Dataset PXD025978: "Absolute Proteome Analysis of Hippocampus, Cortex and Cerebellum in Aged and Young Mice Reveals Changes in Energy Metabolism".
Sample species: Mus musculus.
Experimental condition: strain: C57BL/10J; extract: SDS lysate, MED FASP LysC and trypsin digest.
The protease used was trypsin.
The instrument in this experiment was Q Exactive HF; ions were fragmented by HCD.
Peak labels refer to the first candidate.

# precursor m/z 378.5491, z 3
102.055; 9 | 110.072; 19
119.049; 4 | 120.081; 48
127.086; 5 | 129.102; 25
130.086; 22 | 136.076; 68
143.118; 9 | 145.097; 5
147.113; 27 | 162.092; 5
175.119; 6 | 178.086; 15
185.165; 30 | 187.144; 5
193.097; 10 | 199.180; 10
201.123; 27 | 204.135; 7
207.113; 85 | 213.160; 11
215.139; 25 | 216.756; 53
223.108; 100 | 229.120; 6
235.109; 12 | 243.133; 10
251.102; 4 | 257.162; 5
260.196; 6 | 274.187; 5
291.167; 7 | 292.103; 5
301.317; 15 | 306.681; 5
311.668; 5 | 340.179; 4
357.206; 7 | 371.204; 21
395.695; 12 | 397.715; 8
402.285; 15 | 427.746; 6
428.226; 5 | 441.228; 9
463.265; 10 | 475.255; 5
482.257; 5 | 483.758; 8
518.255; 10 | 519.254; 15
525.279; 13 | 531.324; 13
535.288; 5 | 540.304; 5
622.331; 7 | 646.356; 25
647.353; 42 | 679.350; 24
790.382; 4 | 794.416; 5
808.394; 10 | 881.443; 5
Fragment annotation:
| m/z | ion |
|---|---|
| 147.11 | y1 +K |
| 204.14 | y2 +G |
| 291.17 | y3 +S |
| 428.23 | y4 +H |
| 525.28 | y5 +P |
| 622.33 | y6 +P |
| 311.67 | y6^2 |
| 679.35 | y7 +G |
| 340.18 | y7^2 |
| 808.39 | y8 +E |
| 213.16 | b2 +VL |
| 129.10 | y1-H2O |
| 130.09 | y1-NH3 |
| 790.38 | y8-H2O |
| 395.70 | y8-H2O^2 |
| 185.17 | a2 |
| 102.06 | Imm-E |
| 110.07 | Imm-H |
Peptide call: VLLEGPPHSGK
Reliability: confident, 99%
Formula: C51H84N14O15 | Precursor mass error: +1.2 ppm | Intensity explained: 24% | Cleavages seen: 9 of 10 | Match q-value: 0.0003 | Taxon: Mus musculus | Specificity: one end was not made by the enzyme | Residues whose order the peaks leave open: V1-L2